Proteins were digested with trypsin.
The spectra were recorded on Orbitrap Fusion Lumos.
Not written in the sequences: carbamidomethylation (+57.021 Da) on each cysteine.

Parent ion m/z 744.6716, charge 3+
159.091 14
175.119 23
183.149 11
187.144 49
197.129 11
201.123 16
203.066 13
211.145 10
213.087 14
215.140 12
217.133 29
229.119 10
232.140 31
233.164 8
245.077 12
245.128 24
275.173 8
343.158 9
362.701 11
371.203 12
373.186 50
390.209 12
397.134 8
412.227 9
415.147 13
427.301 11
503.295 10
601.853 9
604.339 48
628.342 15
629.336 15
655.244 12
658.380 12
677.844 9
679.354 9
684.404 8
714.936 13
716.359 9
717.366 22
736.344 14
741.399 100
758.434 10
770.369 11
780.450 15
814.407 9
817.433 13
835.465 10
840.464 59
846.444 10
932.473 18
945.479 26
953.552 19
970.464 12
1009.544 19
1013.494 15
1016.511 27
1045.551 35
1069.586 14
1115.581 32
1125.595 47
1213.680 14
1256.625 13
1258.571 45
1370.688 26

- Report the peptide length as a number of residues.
  Its length is 19 residues.

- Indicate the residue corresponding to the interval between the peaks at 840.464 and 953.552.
  Gap of 113.088 observed, consistent with residue mass 113.084 for leucine or isoleucine (L/I).

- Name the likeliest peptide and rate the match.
  ETSDENWNMGDIVHTLTNR (99%)

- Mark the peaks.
  Imm-W (159.09), y1 (175.12), b2-18 (213.09), y6^2 (371.20), y3-17 (373.19), y3 (390.21), y7-17^2 (412.23), b4-18 (415.15), y4 (503.30), y5 (604.34), y6 (741.40), y13-17^2 (770.37), y7 (840.46), y8 (953.55), y10 (1125.60), y11 (1256.63), y12 (1370.69)

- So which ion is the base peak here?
  You are looking at y6 at m/z 741.399, which corresponds to the last 6 residues (HTLTNR), charge 1+.